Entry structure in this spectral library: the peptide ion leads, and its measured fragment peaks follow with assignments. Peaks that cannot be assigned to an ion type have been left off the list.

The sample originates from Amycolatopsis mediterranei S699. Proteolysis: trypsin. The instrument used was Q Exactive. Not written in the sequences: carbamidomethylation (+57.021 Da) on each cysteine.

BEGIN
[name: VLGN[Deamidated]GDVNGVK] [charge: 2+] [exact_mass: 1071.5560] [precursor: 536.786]
84.0813 | 19 [imm K-NH3]
86.0969 | 83 [imm L/I]
88.0396 | 2 [imm D]
129.1022 | 58 [y1-H2O]
130.0863 | 11 [y1-NH3]
143.1179 | 4 [internal LG-CO]
147.1125 | 20 [y1]
171.1129 | 9 [internal LG]
185.1647 | 96 [a2]
213.1595 | 29 [b2]
230.0766 | 2 [internal GN[Deamidated]G]
271.1406 | 1 [internal VNG]
303.2024 | 6 [y3]
329.1440 | 5 [internal DVN]
345.1018 | 2 [internal GN[Deamidated]GD]
400.2190 | 2 [y4-NH3]
414.2368 | 2 [a5]
417.2449 | 9 [y4]
442.2295 | 4 [b5]
516.3114 | 10 [y5]
631.3378 | 4 [y6]
688.3608 | 14 [y7]
803.3865 | 13 [y8]
842.3975 | 5 [y9-H2O]
843.3776 | 6 [y9-NH3]
860.4097 | 100 [y9]
973.4898 | 11 [y10]
END
P(correct): 99%

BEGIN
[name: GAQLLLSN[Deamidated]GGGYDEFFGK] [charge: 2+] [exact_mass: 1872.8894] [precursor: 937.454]
129.0658 | 20 [b2]
129.1024 | 6 [y1-H2O]
136.0747 | 3 [imm Y]
147.1125 | 4 [y1]
186.1241 | 4 [y2-H2O]
199.1804 | 11 [internal LL-CO]
200.1024 | 4 [internal AQ]
204.1346 | 27 [y2]
214.1547 | 3 [internal QL-CO]
227.1755 | 17 [internal LL]
242.1497 | 17 [internal QL]
257.1243 | 100 [b3]
342.2140 | 16 [a4]
351.2014 | 27 [y3]
353.1812 | 4 [b4-NH3]
355.2331 | 17 [internal QLL]
370.2082 | 93 [b4]
455.2975 | 28 [a5]
465.2773 | 4 [b5-H2O]
466.2651 | 14 [b5-NH3]
483.2917 | 56 [b5]
498.2703 | 27 [y4]
568.3799 | 11 [a6]
579.3537 | 6 [b6-NH3]
596.3738 | 19 [b6]
627.3105 | 25 [y5]
683.4125 | 4 [b7]
742.3403 | 15 [y6]
962.4227 | 12 [y8]
1019.4433 | 23 [y9]
1076.4673 | 43 [y10]
1173.4860 | 5 [y11-H2O]
1174.4703 | 6 [y11-NH3]
1191.4933 | 49 [y11]
1260.5143 | 6 [y12-H2O]
1278.5330 | 82 [y12]
1391.6080 | 50 [y13]
1504.6863 | 17 [y14]
END
P(correct): 99%

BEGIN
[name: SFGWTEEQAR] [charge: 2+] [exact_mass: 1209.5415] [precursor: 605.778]
84.0447 | 2 [imm E-H2O]
101.0713 | 1 [imm Q]
102.0553 | 1 [imm E]
120.0808 | 14 [imm F]
159.0910 | 34 [imm W]
175.1190 | 11 [y1]
207.1123 | 100 [a2]
216.1132 | 11 [internal GW-CO]
235.1072 | 19 [b2]
244.1096 | 10 [internal GW]
246.1550 | 10 [y2]
274.1200 | 1 [b3-H2O]
292.1293 | 13 [b3]
358.1715 | 2 [y6-H2O²⁺]
374.2141 | 9 [y3]
451.7065 | 2 [y7-NH3²⁺]
503.2567 | 13 [y4]
632.2994 | 23 [y5]
715.3429 | 2 [y6-H2O]
733.3459 | 73 [y6]
919.4210 | 13 [y7]
958.4348 | 2 [y8-H2O]
976.4468 | 66 [y8]
END
P(correct): 99%